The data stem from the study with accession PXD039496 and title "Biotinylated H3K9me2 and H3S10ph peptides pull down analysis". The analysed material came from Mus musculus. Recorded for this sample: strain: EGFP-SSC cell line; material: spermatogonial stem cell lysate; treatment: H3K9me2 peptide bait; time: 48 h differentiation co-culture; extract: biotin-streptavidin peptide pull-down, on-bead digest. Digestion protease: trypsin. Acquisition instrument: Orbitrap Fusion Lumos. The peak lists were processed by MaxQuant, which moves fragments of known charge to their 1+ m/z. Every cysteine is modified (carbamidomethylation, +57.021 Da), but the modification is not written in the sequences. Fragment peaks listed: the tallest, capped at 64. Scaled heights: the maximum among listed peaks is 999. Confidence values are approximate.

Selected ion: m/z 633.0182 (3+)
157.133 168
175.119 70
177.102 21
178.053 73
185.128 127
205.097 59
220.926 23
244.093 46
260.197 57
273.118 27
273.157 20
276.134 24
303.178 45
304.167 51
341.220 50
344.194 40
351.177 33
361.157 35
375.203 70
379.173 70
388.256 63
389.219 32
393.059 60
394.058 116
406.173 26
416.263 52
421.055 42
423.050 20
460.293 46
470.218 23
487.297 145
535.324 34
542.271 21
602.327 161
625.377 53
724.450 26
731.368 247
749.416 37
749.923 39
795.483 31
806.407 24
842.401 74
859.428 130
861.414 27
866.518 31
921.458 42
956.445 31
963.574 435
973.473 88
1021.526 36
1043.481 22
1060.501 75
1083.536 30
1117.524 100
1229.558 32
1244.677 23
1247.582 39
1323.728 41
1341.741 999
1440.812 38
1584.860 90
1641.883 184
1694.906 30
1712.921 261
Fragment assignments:
m/z 157.133: a2
m/z 185.128: b2
m/z 273.118: int. AGSG
m/z 341.220: y3
m/z 379.173: int. PGSH
m/z 625.377: y6
m/z 724.450: y7
m/z 749.416: y16^2+
m/z 749.923: y16^2+ M+1
m/z 795.483: y8
m/z 866.518: y9
m/z 963.574: y10
m/z 1244.677: y13
m/z 1323.728: y14-H2O
m/z 1341.741: y14
m/z 1440.812: y15
m/z 1584.860: y17
m/z 1641.883: y18
m/z 1694.906: y19-H2O
m/z 1712.921: y19
Top candidate: ALAGSGVPGSHPAAVAGRPPK - 99%
PTMs: none | Formula: C83H137N27O24 | Theoretical neutral mass: 1896.0330 Da | Precursor mass error: -0.1 ppm | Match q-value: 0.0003 | Protein match: RNA exonuclease 4 (Rexo4, Q6PAQ4) | Position in protein: 55-75 | Neutral mass: 1896.033 Da | Stretches of unproven order: A1-L2, G9-H11, A16-R18, P19-K21